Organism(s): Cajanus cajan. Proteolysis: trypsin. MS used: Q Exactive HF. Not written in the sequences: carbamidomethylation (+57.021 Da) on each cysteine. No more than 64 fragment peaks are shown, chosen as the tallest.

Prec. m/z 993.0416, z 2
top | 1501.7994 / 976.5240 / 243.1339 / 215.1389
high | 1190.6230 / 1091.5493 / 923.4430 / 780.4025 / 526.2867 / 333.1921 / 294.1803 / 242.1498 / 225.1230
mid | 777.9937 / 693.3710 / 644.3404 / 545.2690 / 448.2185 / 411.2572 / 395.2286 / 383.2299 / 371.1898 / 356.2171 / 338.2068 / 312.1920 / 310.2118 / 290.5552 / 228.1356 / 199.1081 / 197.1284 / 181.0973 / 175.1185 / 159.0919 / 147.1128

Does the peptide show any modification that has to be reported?
No, none to report.

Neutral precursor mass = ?
With 1.00728 as the proton mass, (m/z − 1.00728) × 2 = 1984.069 Da.

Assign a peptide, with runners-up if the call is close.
{"EIIQPTIVDPVSFNVWK": "99%"}

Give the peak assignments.
147.1128 y1 | 159.0919 immonium W | 181.0973 internal PT-H2O | 197.1284 internal PV | 199.1081 internal PT | 215.1389 a2 | 225.1230 b2-H2O | 242.1498 internal IQ | 243.1339 b2 | 294.1803 internal PTI-H2O | 312.1920 internal PTI | 333.1921 y2 | 338.2068 b3-H2O | 356.2171 b3 | 411.2572 internal PTIV | 448.2185 internal VSFN | 526.2867 internal PTIVD | 545.2690 internal PVSFN | 644.3404 internal PVSFNV | 693.3710 y5 | 780.4025 y6 | 976.5240 y8 | 1091.5493 y9 | 1190.6230 y10 | 1501.7994 y13

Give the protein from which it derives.
Methylenetetrahydrofolate reductase (KK1_032039, A0A151RV29), residues 487 to 503.

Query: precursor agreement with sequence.
From the calculated m/z, 993.0408, an error of +0.8 ppm follows.

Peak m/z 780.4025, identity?
m/z 780.4025: y6, the last 6 residues (SFNVWK), charge 1+.

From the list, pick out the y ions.
y1, y2, y5, y6, y8, y9, y10 and y13.